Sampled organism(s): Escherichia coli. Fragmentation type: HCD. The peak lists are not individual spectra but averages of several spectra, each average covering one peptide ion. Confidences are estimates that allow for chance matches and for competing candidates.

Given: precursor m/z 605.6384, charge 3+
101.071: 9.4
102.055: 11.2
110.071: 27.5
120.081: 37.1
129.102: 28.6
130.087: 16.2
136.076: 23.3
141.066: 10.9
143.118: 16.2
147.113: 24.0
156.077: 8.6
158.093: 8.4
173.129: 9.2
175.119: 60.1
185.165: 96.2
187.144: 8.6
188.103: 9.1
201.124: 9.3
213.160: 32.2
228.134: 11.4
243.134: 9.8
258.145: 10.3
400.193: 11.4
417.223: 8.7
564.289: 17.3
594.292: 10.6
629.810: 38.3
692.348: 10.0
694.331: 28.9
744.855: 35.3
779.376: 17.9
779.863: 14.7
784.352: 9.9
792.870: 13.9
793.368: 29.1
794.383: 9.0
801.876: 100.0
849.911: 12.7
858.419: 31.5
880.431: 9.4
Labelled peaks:
101.071  Q immonium
120.081  F immonium
158.093  y1-NH3+
175.119  y1+
185.165  a2+
213.160  b2+
228.134  internal LN
400.193  y3-NH3+
417.223  y3+
564.289  y4+
692.348  y5+
694.331  y12++
744.855  y13++
779.376  y6+
792.870  y14-H2O++
793.368  y14-NH3++
801.876  y14++
849.911  y15-NH3++
858.419  y15++
880.431  y7+
Putative peptide: VLNTEAATLTSQFNQR with a sodium ion in place of a proton (+21.982 Da) (unlocalised), confident
Source protein: Dipeptidyl carboxypeptidase (dcp, P24171)
Position in protein: 160-175
Species: Escherichia coli